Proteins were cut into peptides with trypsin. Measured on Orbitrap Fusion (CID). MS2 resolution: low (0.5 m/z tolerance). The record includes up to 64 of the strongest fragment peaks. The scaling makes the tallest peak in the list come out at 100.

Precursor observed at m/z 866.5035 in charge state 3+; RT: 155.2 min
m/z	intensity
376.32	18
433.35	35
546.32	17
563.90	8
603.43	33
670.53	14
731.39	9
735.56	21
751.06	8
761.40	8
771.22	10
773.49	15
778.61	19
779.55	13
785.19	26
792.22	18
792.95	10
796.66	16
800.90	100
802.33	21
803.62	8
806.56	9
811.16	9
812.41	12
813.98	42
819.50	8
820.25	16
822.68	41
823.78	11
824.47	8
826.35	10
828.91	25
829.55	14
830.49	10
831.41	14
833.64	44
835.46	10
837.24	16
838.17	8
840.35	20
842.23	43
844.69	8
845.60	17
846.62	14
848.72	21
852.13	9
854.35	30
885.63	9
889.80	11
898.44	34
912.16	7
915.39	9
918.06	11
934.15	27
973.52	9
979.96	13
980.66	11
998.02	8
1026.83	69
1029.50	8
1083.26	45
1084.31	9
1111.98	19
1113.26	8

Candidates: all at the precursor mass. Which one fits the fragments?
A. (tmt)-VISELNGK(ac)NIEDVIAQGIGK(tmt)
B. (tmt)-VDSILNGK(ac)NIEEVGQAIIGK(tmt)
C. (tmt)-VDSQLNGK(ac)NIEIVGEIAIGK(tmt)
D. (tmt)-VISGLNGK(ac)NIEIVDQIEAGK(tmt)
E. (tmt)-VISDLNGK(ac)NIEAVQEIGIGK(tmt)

Choose A, (tmt)-VISELNGK(ac)NIEDVIAQGIGK(tmt). Tally of matched b and y ions: 19 for A, 11 for B, 11 for C, 6 for D and 11 for E.

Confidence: 99%
Fragment matches:
- 376.32: y1
- 433.35: y2
- 546.32: y3
- 603.43: y4
- 670.53: b10++
- 731.39: y5
- 819.50: y13-H2O++
- 842.23: b13++
- 885.63: b6
- 898.44: b14++
- 934.15: b15++
- 998.02: b16++
- 1026.83: b17++
- 1083.26: b18++